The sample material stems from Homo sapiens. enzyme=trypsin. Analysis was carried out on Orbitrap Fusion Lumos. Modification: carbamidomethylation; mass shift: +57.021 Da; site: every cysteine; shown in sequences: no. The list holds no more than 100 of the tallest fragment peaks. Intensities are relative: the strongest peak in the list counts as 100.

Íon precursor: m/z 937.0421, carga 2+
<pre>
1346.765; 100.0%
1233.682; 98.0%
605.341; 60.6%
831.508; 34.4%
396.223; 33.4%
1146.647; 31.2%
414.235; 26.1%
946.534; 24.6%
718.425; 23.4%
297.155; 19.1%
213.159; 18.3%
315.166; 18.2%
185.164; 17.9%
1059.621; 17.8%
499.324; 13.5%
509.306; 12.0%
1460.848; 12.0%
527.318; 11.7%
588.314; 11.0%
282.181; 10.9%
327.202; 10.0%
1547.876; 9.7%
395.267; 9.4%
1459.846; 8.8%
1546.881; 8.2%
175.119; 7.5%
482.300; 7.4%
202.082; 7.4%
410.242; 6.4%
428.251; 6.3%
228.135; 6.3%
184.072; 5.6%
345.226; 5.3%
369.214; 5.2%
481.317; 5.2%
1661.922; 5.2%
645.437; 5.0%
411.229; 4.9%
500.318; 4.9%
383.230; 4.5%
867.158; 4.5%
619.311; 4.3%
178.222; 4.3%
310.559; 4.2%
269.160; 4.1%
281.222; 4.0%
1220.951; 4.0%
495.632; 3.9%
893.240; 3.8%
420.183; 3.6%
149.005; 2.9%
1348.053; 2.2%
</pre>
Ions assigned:
m/z 175.119: y1
m/z 345.226: y3
m/z 605.341: y5
m/z 718.425: y6
m/z 831.508: y7
m/z 946.534: y8
m/z 1059.621: y9
m/z 1146.647: y10
m/z 1233.682: y11
m/z 1346.765: y12
m/z 1459.846: y13
m/z 1546.881: y14
m/z 213.159: b2
m/z 327.202: b3
m/z 414.235: b4
m/z 527.318: b5
m/z 588.314: y5-NH3
m/z 396.223: b4-H2O
m/z 509.306: b5-H2O
m/z 185.164: a2
m/z 499.324: a5
m/z 184.072: NS-H2O internal
m/z 202.082: NS internal
m/z 228.135: LN internal
m/z 297.155: LNS-H2O internal
m/z 315.166: LNS internal
m/z 428.251: LNSI internal
m/z 1460.848: y13 isotope
m/z 1547.876: y14 isotope
Putative peptide: VLNSIISSLDLLPYGLR (confidence 99%)
Mods: none
Formula: C86H145N21O25
Share of listed intensity explained: 85%
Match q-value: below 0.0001
Taxon: Homo sapiens
Precursor neutral mass: 1872.070 Da
Stretches of unproven order: V1-L2, P13-Y14, G15-L16